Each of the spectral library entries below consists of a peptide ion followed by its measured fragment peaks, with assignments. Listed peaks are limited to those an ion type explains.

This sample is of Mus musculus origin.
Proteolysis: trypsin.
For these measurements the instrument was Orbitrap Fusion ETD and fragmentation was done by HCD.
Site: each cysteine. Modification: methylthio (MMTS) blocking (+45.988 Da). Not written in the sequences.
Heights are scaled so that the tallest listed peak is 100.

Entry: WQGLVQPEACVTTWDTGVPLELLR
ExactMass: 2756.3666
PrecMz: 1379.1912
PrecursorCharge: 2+
mass: [740.469, 997.606, 372.167, 315.146, 485.250, 1500.817, 1112.632, 159.092, 457.258, 1298.715, 584.320, 556.324, 896.562, 695.355, 567.293, 1748.885, 298.116, 712.385, 270.181, 398.243, 299.172, 228.135, 401.290, 1078.530, 288.203, 175.119, 1140.507, 546.203]
ab: [100.00, 53.76, 44.12, 37.87, 33.40, 32.46, 29.84, 25.87, 25.42, 25.16, 22.71, 21.07, 18.47, 17.94, 15.23, 14.61, 13.80, 13.53, 12.31, 11.90, 11.68, 11.30, 10.66, 8.22, 7.18, 7.09, 7.07, 6.41]
ann: ["y6", "y9", "b3", "b2", "b4", "y13", "y10", "W immonium", "a4", "y11", "b5", "a5", "y8", "b6-NH3", "b5-NH3", "y15", "b2-NH3", "b6", "internal GLV", "internal QGLV", "internal QGL", "internal VQ", "y3", "y19-H2O²⁺", "y2", "y1", "b10-H2O", "internal PEACV"]
Assignment confidence: secure, 99%

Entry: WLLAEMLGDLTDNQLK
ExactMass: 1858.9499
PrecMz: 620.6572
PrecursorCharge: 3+
mass: [718.375, 1003.506, 272.176, 617.330, 502.300, 831.455, 744.375, 613.333, 159.092, 129.102, 300.172, 985.494, 147.113, 413.254, 946.492, 314.171, 130.086, 1029.505, 445.211, 459.185, 286.141, 332.128]
ab: [100.00, 46.48, 33.47, 33.08, 26.71, 22.83, 22.75, 21.79, 21.23, 19.14, 18.97, 17.97, 16.78, 16.00, 13.65, 13.54, 11.98, 11.41, 9.86, 9.36, 8.94, 8.86]
ann: ["y6", "y9", "a2", "y5", "y4", "y7", "b6", "b5", "W immonium", "y1-H2O", "b2", "y9-H2O", "y1", "b3", "y8", "internal LAE", "y1-NH3", "b9", "internal LAEM", "internal TDNQ", "internal LGD", "internal AEM"]
Assignment confidence: secure, 99%

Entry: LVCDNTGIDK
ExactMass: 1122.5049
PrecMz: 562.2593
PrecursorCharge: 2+
mass: [911.361, 185.165, 213.160, 1010.429, 129.103, 147.113, 647.337, 762.363, 432.248, 262.141, 533.294, 130.086, 893.354, 375.227, 258.146, 480.121, 216.098, 630.310]
ab: [100.00, 74.90, 17.38, 15.80, 14.03, 13.93, 13.90, 13.23, 12.03, 11.91, 10.35, 10.06, 6.12, 4.92, 3.43, 2.94, 2.84, 2.72]
ann: ["y8", "a2", "b2", "y9", "y1-H2O", "y1", "y6", "y7", "y4", "y2", "y5", "y1-NH3", "y8-H2O", "y3", "y5-H2O²⁺", "internal CDNT", "internal NT", "y6-NH3"]
Assignment confidence: secure, 99%

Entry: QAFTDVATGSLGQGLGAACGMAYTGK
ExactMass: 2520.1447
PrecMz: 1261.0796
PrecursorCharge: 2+
mass: [1075.454, 876.352, 1245.562, 1430.641, 947.392, 546.226, 305.183, 468.251, 1252.604, 120.081, 539.286, 727.347, 1687.788, 644.310, 545.242, 200.103, 645.297, 563.249, 670.315, 347.174, 1252.097, 147.113, 1018.433, 1788.847, 1543.720, 662.312, 1859.868, 129.102]
ab: [100.00, 78.64, 71.90, 67.25, 64.17, 62.34, 61.18, 58.35, 54.95, 52.58, 50.33, 40.61, 39.53, 37.49, 37.32, 37.05, 36.64, 30.44, 29.03, 28.01, 27.87, 26.91, 26.33, 26.10, 25.87, 25.60, 24.83, 24.06]
ann: ["y11", "y8", "y13", "y15", "y9", "b5-NH3", "y3", "y4", "precursor-H2O²⁺+i", "F immonium", "y5", "y7", "y18", "b6-H2O", "b5-H2O", "b2", "b6-NH3", "b5", "y6", "b3", "precursor-H2O²⁺", "y1", "y10", "y19", "y16", "b6", "y20", "y1-H2O"]
Assignment confidence: secure, 99%

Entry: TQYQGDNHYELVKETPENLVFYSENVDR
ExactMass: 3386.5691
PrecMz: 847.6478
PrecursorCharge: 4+
mass: [1029.467, 882.398, 719.334, 230.114, 1128.534, 175.119, 1073.992, 120.080, 136.075, 1448.644, 503.260, 632.301, 341.146, 1349.592, 1016.970, 454.232, 1236.509, 1065.482, 393.179, 1012.437, 212.102, 202.119, 675.300, 486.235]
ab: [100.00, 51.44, 49.87, 27.96, 23.17, 13.97, 13.66, 13.62, 13.36, 11.96, 11.84, 9.73, 9.66, 6.91, 6.82, 6.66, 6.64, 6.23, 5.17, 4.66, 3.18, 3.13, 3.11, 2.52]
ann: ["y8", "y7", "y6", "b2", "y9", "y1", "b18²⁺", "F immonium", "Y immonium", "b12", "y4", "y5", "internal PEN", "b11", "b17²⁺", "internal PENL", "b10", "b18-NH3²⁺", "b3", "y8-NH3", "b2-H2O", "a2", "b11²⁺", "y4-NH3"]
Assignment confidence: secure, 99%

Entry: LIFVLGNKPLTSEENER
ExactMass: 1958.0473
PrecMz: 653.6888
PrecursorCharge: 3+
mass: [1074.505, 199.181, 227.176, 744.376, 219.149, 120.081, 374.244, 743.878, 247.144, 866.946, 864.369, 304.162, 793.910, 763.323, 1057.486, 175.119, 977.451, 793.412, 243.145, 360.229, 413.251, 687.337, 285.156, 473.312, 858.931, 1056.495, 547.249, 1373.664, 735.368, 261.160, 300.166, 858.433, 418.206, 445.318, 757.454, 171.113]
ab: [100.00, 59.32, 37.72, 29.24, 25.22, 23.27, 19.77, 17.58, 15.62, 15.44, 14.67, 14.50, 12.57, 11.46, 9.60, 9.47, 9.45, 8.46, 7.67, 6.82, 6.56, 6.37, 6.31, 6.28, 5.88, 5.30, 5.19, 4.91, 4.77, 4.55, 4.48, 4.14, 4.07, 4.05, 3.82, 3.54]
ann: ["y9", "a2", "b2", "y13²⁺+i", "internal FV-CO", "F immonium", "b3", "y13²⁺", "internal FV", "y15²⁺", "y7", "y2", "y14²⁺+i", "y6", "y9-NH3", "y1", "y8", "y14²⁺", "internal NK", "internal IFV", "internal LGNK", "y12²⁺", "internal LGN", "b4", "y15-NH3²⁺+i", "y9-H2O", "y4", "y12", "y13-NH3²⁺", "internal IF", "internal GNK", "y15-NH3²⁺", "y3", "a4", "b7", "internal LG"]
Assignment confidence: secure, 99%